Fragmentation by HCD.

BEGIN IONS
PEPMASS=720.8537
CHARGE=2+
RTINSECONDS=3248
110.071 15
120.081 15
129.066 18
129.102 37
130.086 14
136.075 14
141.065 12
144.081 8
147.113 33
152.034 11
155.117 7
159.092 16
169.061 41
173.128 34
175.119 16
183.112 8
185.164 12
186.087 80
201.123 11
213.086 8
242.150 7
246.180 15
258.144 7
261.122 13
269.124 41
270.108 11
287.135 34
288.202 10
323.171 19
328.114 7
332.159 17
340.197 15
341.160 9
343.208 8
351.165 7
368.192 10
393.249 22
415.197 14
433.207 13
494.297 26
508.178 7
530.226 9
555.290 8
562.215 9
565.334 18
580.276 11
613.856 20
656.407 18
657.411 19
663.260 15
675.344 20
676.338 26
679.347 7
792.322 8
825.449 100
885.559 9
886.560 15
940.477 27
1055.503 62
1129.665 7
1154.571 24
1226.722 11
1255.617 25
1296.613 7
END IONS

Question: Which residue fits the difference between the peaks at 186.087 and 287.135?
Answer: The match is threonine (T): gap 101.048, residue mass 101.048.

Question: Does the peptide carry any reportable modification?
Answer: No, none.

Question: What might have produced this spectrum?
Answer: GQTVDDPYATFVK 0.99

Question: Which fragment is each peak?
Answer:
- immonium F, 120.08
- y1-18, 129.10
- y1-17, 130.09
- immonium Y, 136.08
- y1, 147.11
- b2-17, 169.06
- internal TV-28, 173.13
- internal TV-18, 183.11
- b2, 186.09
- internal TV, 201.12
- internal DP, 213.09
- y2, 246.18
- internal PY, 261.12
- b3-18, 269.12
- b3-17, 270.11
- b3, 287.14
- internal DDP, 328.11
- internal PYA, 332.16
- b4-18, 368.19
- y3, 393.25
- internal PYAT, 433.21
- y4, 494.30
- y5, 565.33
- internal PYATF, 580.28
- internal PYATFV, 679.35
- y7, 825.45
- y8, 940.48
- y9, 1055.50
- y10, 1154.57
- y11, 1255.62

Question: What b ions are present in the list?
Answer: b2 and b3.